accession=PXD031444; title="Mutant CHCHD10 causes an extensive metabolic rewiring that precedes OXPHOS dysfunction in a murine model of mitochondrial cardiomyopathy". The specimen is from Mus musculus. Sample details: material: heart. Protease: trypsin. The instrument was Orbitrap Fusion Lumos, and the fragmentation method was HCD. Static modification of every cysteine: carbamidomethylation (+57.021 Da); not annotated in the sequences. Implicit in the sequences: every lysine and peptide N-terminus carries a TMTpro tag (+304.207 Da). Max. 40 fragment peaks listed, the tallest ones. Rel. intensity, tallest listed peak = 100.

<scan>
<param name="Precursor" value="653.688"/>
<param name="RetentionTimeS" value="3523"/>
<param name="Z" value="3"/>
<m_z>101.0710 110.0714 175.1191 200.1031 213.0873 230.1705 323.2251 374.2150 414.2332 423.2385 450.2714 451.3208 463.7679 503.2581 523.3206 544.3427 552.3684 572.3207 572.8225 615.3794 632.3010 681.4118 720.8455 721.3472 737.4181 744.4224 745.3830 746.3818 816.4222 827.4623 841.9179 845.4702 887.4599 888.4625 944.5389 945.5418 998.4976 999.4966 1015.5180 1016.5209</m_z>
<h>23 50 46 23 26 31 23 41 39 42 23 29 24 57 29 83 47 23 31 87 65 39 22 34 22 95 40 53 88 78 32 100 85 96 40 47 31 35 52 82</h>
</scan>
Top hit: DRYFEVETVEVIR
Certainty: 30%
Not ruled out: DRYFVEETVEVIR, 15%
The order of two neighbouring residues is in doubt.
Precursor neutral mass: 1958.042 Da
Explained peaks (best match): 175.1191 is y1; 414.2332 is y7-H2O 2+; 423.2385 is y7 2+; 463.7679 is y8-H2O 2+; 615.3794 is y5; 827.4623 is y7-H2O; 845.4702 is y7; 944.5389 is y8; 945.5418 is y8 iso1; 998.4976 is b5-NH3; 999.4966 is b5-NH3 iso1; 1015.5180 is b5